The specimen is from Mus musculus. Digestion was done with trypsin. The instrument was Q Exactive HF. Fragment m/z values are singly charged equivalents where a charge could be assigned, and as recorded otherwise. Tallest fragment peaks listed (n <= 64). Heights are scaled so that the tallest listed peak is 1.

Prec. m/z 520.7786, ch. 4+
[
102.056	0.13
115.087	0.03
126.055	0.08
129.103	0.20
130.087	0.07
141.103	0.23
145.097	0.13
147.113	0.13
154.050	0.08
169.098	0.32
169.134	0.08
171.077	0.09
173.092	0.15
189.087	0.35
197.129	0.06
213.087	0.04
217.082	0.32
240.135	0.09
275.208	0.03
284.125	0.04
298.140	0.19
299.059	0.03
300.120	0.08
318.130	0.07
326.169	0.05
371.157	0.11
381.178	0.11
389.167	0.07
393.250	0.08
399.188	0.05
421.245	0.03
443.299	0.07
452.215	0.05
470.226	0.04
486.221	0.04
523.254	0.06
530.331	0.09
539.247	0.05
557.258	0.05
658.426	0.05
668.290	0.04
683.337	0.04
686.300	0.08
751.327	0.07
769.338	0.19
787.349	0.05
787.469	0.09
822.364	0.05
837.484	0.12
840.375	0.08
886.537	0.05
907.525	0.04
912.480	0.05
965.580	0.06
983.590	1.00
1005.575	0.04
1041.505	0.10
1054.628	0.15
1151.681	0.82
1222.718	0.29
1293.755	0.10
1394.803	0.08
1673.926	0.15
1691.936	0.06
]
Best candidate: SETAPAETAAPAPVEKSPAKK (confident)
Mods: none
Molecular formula: C90H150N24O32
Precursor error: +0.2 ppm
Intensity explained: 84%
Bonds covered: 18 of 20
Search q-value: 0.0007
Neutral mass: 2079.085 Da
Residues whose order the peaks leave open: S1-E2, P18-A19
Annotated peaks:
102.056  immonium E
129.103  y1-H2O
130.087  y1-NH3
141.103  internal AP-CO
145.097  internal TA-CO
147.113  y1
169.098  internal AP
169.134  internal PV-CO
173.092  internal TA
189.087  a2
197.129  internal PV
217.082  b2
240.135  internal APA
275.208  y2
298.140  internal PAE
300.120  b3-H2O
318.130  b3
326.169  internal PVE
371.157  b4-H2O
389.167  b4
399.188  internal ETAP
443.299  y4
470.226  internal PAETA
486.221  b5
530.331  y5
539.247  b6-H2O
557.258  b6
658.426  y6
668.290  b7-H2O
686.300  b7
769.338  b8-H2O
787.349  b8
787.469  y7
840.375  b9-H2O
886.537  y8
965.580  y9-H2O
983.590  y9
1054.628  y10
1151.681  y11
1222.718  y12
1293.755  y13
1394.803  y14
1673.926  y17-H2O
1691.936  y17